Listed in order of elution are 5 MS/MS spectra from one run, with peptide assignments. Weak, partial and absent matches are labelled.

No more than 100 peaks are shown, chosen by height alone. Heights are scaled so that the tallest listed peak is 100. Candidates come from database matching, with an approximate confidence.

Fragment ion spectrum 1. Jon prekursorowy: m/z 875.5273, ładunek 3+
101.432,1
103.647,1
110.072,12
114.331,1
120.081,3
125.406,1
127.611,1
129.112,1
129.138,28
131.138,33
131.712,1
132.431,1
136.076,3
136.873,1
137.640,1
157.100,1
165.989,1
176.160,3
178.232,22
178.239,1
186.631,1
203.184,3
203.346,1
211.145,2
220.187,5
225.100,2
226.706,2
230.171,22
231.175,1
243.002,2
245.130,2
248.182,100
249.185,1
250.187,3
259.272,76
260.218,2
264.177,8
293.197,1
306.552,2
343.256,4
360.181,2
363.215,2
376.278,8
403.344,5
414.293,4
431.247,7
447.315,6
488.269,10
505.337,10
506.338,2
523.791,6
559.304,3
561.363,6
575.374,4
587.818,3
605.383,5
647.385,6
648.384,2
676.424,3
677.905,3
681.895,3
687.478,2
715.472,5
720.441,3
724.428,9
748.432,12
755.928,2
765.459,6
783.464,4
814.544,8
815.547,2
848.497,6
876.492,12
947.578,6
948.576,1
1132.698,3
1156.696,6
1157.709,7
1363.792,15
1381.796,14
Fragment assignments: y1 at 376.278, y2 at 447.315, y4 at 605.383, y5 at 676.424, y8 at 947.578, b2 at 505.337, b4 at 715.472, b5 at 814.544, b9 at 1156.696, b10++ at 647.385, b11-H2O++ at 681.895, a4 at 687.478, H immonium at 110.072, F immonium at 120.081, whole tag at 230.171, reporter at 129.138, reporter at 131.138, whole tag 13C at 231.175, b2 13C at 506.338, b5 13C at 815.547, y8 13C at 948.576, b9 13C at 1157.709
ID: K(tmt)FPLVLGGDHSIAIGTLAGTAK(tmt) 0.45; else (tmt)-KFPLVLGGDHSIAIGTLAGTAK(tmt) 0.40
Positional isomers that this scan does not fully resolve.
From protein: Arginase (rocF, P39138)

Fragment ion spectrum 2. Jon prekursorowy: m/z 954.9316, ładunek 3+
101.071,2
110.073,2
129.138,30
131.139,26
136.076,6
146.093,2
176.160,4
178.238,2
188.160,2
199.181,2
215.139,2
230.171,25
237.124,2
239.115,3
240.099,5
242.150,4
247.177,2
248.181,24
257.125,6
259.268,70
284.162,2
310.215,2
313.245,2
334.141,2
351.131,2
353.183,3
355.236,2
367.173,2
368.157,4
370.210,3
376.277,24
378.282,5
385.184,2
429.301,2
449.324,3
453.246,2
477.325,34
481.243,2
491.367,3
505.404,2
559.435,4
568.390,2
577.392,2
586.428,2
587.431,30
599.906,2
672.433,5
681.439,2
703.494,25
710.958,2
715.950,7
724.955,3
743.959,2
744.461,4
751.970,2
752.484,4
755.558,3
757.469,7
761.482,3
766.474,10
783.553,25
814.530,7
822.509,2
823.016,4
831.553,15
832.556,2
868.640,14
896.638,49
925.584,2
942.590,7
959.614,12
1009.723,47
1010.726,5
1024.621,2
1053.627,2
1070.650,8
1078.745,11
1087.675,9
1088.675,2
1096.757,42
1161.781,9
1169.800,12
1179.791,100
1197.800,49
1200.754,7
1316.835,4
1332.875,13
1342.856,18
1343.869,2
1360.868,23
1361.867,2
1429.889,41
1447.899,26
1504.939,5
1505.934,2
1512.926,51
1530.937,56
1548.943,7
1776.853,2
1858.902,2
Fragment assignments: y1 at 376.277, y2 at 477.325, y4 at 703.494, y5 at 831.553, y6 at 959.614, y7 at 1087.675, y8 at 1200.754, b1 at 587.431, b3 at 783.553, b4 at 896.638, b5 at 1009.723, b6 at 1096.757, b7 at 1197.800, b8 at 1360.868, b9 at 1447.899, b10 at 1548.943, y5-NH3 at 814.530, y6-NH3 at 942.590, y7-NH3 at 1070.650, b6-H2O at 1078.745, b7-H2O at 1179.791, b8-H2O at 1342.856, b9-H2O at 1429.889, b10-H2O at 1530.937, b11-H2O++ at 822.509, a1 at 559.435, a3 at 755.558, a4 at 868.640, a7 at 1169.800, a8 at 1332.875, internal TL at 215.139, internal LQ at 242.150, internal QQ at 257.125, internal PVI at 310.215, internal LLQ at 355.236, internal LQQ at 370.210, internal QQQ at 385.184, Q immonium at 101.071, Y immonium at 136.076, whole tag at 230.171, reporter at 129.138, reporter at 131.139, b11-H2O++ 13C at 823.016, y5 13C at 832.556, b5 13C at 1010.726, y7 13C at 1088.675, b8-H2O 13C at 1343.869, b8 13C at 1361.867
ID: (tmt)-K(tmt)PVIISTYSTLLQQQILTK(tmt) picked at isotope +1 0.99
From protein: 3'-5' exonuclease DinG (dinG, P54394)

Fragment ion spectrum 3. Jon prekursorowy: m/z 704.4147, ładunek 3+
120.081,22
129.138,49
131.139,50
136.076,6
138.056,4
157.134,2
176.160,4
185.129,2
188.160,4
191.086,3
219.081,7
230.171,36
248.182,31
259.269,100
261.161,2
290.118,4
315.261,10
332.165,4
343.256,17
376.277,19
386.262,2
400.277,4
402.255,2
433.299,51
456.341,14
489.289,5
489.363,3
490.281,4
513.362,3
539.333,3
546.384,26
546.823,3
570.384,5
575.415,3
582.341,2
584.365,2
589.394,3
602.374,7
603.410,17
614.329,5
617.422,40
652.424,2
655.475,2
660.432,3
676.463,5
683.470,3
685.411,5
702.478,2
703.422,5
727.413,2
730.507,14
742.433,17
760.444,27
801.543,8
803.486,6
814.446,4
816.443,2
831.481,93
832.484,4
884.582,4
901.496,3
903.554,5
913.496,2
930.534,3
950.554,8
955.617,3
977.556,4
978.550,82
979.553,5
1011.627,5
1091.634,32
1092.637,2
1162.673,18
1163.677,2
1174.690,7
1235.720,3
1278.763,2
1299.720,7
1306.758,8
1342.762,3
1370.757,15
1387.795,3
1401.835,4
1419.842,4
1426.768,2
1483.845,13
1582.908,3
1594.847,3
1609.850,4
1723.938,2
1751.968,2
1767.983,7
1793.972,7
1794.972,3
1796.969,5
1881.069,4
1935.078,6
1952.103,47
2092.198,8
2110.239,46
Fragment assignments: y1 at 376.277, y2 at 433.299, y3 at 546.384, y4 at 617.422, y5 at 730.507, y6 at 801.543, b2 at 402.255, b3 at 489.289, b4 at 602.374, b6 at 760.444, b7 at 831.481, b8 at 978.550, b9 at 1091.634, b10 at 1162.673, y7-CH4SO at 884.582, y8-CH4SO at 955.617, b4-H2O at 584.365, b5-H2O at 685.411, b6-H2O at 742.433, a7 at 803.486, a8 at 950.554, p at 2110.239, internal LA-CO at 157.134, internal LA at 185.129, internal AM(ox)-CO at 191.086, internal AM(ox) at 219.081, internal FL at 261.161, internal AM(ox)A at 290.118, internal LAM(ox) at 332.165, F immonium at 120.081, whole tag at 230.171, reporter at 129.138, reporter at 131.139, b7 13C at 832.484, b8 13C at 979.553, b9 13C at 1092.637, b10 13C at 1163.677
ID: (tmt)-TASITGAFLAM(ox)AIAIGK(tmt) picked at isotope +1 0.99
From protein: Ribonuclease PH (rph, P28619)

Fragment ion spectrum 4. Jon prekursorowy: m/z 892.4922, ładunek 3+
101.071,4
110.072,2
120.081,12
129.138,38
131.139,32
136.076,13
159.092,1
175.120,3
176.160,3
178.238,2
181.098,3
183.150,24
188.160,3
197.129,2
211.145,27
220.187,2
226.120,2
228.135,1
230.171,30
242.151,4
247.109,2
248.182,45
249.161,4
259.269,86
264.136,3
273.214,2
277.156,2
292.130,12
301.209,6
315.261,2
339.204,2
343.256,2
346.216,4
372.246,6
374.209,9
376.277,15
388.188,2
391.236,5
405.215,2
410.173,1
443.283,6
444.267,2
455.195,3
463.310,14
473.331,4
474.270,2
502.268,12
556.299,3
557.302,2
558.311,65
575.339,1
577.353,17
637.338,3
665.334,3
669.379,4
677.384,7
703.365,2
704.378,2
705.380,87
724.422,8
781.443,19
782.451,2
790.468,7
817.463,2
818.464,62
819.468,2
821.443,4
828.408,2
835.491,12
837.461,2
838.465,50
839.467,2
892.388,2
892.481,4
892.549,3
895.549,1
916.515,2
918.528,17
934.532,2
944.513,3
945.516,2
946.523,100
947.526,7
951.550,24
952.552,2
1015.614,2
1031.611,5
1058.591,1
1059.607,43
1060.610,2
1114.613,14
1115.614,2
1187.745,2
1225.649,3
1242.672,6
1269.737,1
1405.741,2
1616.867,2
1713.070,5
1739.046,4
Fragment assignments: y1 at 376.277, y2 at 463.310, y3 at 577.353, y4 at 724.422, y5 at 781.443, y6 at 838.465, y7 at 951.550, y8 at 1114.613, y9 at 1242.672, y10 at 1405.741, b1 at 301.209, b2 at 372.246, b3 at 443.283, b4 at 558.311, b5 at 705.380, b6 at 818.464, b7 at 946.523, b8 at 1059.607, b10 at 1269.737, y6-NH3 at 821.443, y9-NH3 at 1225.649, a1 at 273.214, a5 at 677.384, a6 at 790.468, a7 at 918.528, a8 at 1031.611, internal IP-CO at 183.150, internal IP at 211.145, internal LGG at 228.135, internal LQ at 242.151, internal LY-CO at 249.161, internal YQ-CO at 264.136, internal LY at 277.156, internal YQ at 292.130, internal QIP at 339.204, internal PLY at 374.209, internal LYQ at 405.215, internal YQY at 455.195, internal PLYQ at 502.268, internal PLYQY at 665.334, Q immonium at 101.071, F immonium at 120.081, Y immonium at 136.076, whole tag at 230.171, reporter at 129.138, reporter at 131.139, y5 13C at 782.451, b6 13C at 819.468, y6 13C at 839.467, b7 13C at 947.526, y7 13C at 952.552, b8 13C at 1060.610, y8 13C at 1115.614
ID: (tmt)-AAADFLQIPLYQYLGGFNSK(tmt) picked at isotope +1 0.99
From protein: Enolase (eno, P37869)

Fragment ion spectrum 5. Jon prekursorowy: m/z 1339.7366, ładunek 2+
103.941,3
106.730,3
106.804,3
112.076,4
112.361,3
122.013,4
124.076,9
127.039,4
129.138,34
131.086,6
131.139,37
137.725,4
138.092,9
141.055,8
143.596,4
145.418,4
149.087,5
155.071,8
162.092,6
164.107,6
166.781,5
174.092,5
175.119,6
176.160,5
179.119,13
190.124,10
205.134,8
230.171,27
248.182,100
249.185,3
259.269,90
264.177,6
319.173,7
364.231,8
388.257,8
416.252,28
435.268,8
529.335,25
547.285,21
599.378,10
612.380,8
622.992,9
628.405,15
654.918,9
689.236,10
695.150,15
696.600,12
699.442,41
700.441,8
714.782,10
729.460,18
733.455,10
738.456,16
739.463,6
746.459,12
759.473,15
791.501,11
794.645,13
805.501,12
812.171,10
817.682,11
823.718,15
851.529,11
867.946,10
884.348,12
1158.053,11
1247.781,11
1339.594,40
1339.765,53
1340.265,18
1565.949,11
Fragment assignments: y1 at 175.119, y3 at 319.173, y5 at 547.285, b1 at 416.252, b2 at 529.335, b3 at 628.405, b4 at 699.442, a1 at 388.257, whole tag at 230.171, reporter at 129.138, reporter at 131.139, b4 13C at 700.441
ID: (tmt)-WIVALFGQDVIPFSITNVESGR picked at isotope +1 0.75

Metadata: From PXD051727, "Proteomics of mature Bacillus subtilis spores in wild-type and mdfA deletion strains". The sample was obtained from Bacillus subtilis PY79. Digestion of the proteins employed trypsin. Spectra from Orbitrap Fusion.